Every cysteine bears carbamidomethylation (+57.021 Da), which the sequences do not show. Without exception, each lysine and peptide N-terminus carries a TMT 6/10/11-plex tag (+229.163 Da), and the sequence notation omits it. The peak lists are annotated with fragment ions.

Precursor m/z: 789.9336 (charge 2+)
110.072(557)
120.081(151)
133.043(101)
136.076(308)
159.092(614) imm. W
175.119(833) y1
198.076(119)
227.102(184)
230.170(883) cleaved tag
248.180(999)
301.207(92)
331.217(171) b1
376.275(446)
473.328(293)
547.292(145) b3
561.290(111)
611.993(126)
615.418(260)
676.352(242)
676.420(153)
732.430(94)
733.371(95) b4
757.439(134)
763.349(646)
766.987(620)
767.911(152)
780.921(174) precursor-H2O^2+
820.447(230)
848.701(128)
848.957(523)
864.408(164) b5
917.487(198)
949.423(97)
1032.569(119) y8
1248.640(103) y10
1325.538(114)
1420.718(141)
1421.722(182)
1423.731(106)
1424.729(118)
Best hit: TSEWMLTNLVR
Certainty: 99%
Calculated mass: 1577.8439 Da
Error: +5.6 ppm
Intensity explained: 30%
Bonds covered: 5 of 10
Precursor neutral mass: 1577.853 Da
Residues the ladder does not order: S2-E3, L6-V10

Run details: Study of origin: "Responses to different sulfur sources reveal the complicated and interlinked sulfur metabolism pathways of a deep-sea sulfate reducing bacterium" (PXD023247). This one is from Oceanidesulfovibrio marinus. The sample: run type: fraction series; strain: CS1; material: cells. The digest was prepared with trypsin. Run on Q Exactive Plus, fragmented with HCD.